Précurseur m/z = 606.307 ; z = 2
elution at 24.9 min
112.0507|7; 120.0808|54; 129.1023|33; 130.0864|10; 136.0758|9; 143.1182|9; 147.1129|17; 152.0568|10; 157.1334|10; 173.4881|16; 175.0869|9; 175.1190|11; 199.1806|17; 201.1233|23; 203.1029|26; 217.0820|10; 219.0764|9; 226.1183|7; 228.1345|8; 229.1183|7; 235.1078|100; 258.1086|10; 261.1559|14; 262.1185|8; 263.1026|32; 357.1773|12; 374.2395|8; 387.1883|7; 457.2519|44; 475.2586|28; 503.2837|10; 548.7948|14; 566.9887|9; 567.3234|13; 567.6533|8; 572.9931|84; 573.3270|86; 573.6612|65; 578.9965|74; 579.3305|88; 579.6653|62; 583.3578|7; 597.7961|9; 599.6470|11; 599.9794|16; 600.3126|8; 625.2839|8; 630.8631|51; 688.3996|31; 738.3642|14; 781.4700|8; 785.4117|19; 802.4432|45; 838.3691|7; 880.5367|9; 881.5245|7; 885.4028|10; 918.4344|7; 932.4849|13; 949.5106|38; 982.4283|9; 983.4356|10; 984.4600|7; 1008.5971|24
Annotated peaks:
147.1129 → y1 +K
261.1559 → y2 +N
374.2395 → y3 +L
503.2837 → y4 +E
688.3996 → y6 +GK
802.4432 → y7 +N
949.5106 → y8 +F
475.2586 → y8²⁺
548.7948 → y9²⁺ +F
263.1026 → b2 +DF
838.3691 → b7
129.1023 → y1-H2O
130.0864 → y1-NH3
785.4117 → y7-NH3
932.4849 → y8-NH3
235.1078 → a2
597.7961 → precursor-NH3²⁺
357.1773 → internal-ELN
120.0808 → imm(F)
Peptide candidates:
- DFFNGKELNK: 99%
PTMs: none; Chemical formula: C55H82N14O17; Calculated monoisotopic mass: 1210.5982 Da; Explained intensity: 34%; Bonds covered: 8 of 9; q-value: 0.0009; Measured neutral mass: 1210.599 Da; Peptide ends: one end was not made by the enzyme

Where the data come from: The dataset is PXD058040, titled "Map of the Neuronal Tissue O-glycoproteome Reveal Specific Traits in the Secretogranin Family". Origin (species): Homo sapiens. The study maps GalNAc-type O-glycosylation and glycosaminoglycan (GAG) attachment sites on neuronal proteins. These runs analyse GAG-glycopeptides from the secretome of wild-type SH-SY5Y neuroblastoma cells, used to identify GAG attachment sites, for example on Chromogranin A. Sample details: strain: SH-SY5Y; material: conditioned culture medium (secretome); genotype: wild type; medium: serum-free RPMI. The proteins had been digested by trypsin. Fragmentation by HCD; spectra measured on Orbitrap Fusion.